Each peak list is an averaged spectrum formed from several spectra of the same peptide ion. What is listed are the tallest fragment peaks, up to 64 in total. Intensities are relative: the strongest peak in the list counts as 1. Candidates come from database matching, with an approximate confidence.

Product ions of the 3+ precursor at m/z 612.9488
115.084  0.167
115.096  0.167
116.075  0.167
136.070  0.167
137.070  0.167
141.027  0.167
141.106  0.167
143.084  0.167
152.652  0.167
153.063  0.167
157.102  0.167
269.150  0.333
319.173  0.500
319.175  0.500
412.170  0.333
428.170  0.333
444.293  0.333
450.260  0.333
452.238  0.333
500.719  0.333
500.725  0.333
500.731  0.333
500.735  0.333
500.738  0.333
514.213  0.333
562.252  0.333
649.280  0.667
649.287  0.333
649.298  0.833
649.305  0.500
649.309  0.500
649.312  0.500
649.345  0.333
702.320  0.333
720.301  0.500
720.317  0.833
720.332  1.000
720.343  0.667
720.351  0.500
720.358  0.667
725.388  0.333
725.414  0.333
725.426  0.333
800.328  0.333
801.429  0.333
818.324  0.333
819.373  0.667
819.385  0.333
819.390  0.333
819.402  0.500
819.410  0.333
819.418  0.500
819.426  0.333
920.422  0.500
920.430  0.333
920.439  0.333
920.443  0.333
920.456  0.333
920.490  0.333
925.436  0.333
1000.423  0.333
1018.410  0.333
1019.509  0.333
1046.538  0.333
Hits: {"AATGGSSDGNVTVASQDGSR": 0.90}
Modified residues: none
Monoisotopic mass: 1835.8246 Da
Intensity explained: 21%
Backbone bonds with an ion: 8 of 19
Assignments: 720.332 [y7] | 319.173 [y3] | 514.213 [b7-H2O] | 562.252 [y5] | 649.287 [y6] | 702.320 [y7-H2O] | 800.328 [b10-H2O] | 818.324 [b10] | 819.390 [y8] | 920.443 [y9] | 1000.423 [b12-H2O] | 1019.509 [y10] | 115.084 [a2] | 143.084 [b2]

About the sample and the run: The sample was taken from Zea mays. Fragmentation mode: CID.